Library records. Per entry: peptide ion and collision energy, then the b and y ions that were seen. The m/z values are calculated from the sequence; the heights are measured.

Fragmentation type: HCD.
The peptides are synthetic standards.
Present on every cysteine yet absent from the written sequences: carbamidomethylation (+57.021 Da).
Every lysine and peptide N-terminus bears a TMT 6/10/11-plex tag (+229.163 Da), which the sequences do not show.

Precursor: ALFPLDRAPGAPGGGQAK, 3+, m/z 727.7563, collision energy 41
[301.207, 85] b1+|[376.276, 61] y1+|[414.291, 92] b2+|[422.248, 25] y7++|[447.313, 32] y2+
[521.816, 25] b7++|[561.360, 100] b3+|[575.371, 4] y3+|[632.393, 10] y4+|[634.372, 6] b10++
[648.373, 45] y12++|[669.890, 6] b11++|[689.414, 15] y5+|[705.886, 5] y13++|[746.436, 23] y6+
[771.497, 12] b5+|[810.955, 38] y15++|[843.489, 64] y7+|[867.978, 11] b16++|[884.489, 17] y16++
[886.524, 25] b6+|[914.526, 10] y8+|[941.031, 8] y17++|[971.547, 5] y9+|[1068.600, 20] y10+
[1139.637, 18] y11+

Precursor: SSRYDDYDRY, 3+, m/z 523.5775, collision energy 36
[182.081, 14] y1+|[280.671, 14] b3++|[317.202, 5] b1+|[338.182, 25] y2+|[404.234, 6] b2+
[419.716, 42] b5++|[453.209, 28] y3+|[477.230, 69] b6++|[558.762, 10] b7++|[616.273, 100] y4+
[731.299, 25] y5+|[846.326, 18] y6+|[1009.390, 13] y7+

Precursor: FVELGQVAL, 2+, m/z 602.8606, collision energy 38
[132.102, 12] y1+|[203.139, 17] y2+|[302.207, 1] y3+|[377.239, 12] b1+|[476.307, 15] b2+
[605.350, 91] b3+|[718.434, 48] b4+|[775.455, 47] b5+|[903.514, 100] b6+|[1002.582, 6] b7+